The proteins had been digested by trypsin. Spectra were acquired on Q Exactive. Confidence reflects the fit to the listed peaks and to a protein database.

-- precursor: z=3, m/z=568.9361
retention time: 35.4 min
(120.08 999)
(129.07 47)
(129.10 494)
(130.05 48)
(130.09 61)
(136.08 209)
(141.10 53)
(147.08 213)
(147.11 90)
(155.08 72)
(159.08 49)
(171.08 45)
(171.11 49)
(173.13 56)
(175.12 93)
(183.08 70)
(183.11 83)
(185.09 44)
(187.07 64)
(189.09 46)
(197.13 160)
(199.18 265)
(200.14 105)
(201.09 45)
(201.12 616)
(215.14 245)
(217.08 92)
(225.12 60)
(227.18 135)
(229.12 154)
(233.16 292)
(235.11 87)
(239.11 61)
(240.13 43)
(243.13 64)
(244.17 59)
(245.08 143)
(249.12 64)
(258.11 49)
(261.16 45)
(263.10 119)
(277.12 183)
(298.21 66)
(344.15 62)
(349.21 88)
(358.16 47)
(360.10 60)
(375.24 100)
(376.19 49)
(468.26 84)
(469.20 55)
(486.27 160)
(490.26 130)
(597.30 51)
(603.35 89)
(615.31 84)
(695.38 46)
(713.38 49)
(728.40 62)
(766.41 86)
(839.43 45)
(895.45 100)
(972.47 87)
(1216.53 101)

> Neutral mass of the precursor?
1703.786 Da. Working: subtract the proton mass 1.00728 from the m/z, then multiply by 3.

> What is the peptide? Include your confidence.
IFDIDEDELEHTTK (secure, 99%)

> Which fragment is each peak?
m/z 120.08: imm F
m/z 129.10: y1-H2O
m/z 233.16: a2
m/z 486.27: y4
m/z 1216.53: y10
m/z 147.11: y1
m/z 349.21: y3
m/z 972.47: y8
m/z 468.26: y4-H2O
m/z 615.31: y5
m/z 728.40: y6
m/z 344.15: DID internal
m/z 130.09: y1-NH3
m/z 360.10: DED internal
m/z 597.30: y5-H2O
m/z 376.19: b3
m/z 358.16: IDE internal
m/z 839.43: y7-H2O
m/z 261.16: b2

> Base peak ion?
m/z 120.08 is assigned as imm F, that is, the immonium ion of phenylalanine.

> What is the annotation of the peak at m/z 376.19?
mz=376.19; ion=b3; description=the first 3 residues (IFD), charge 1+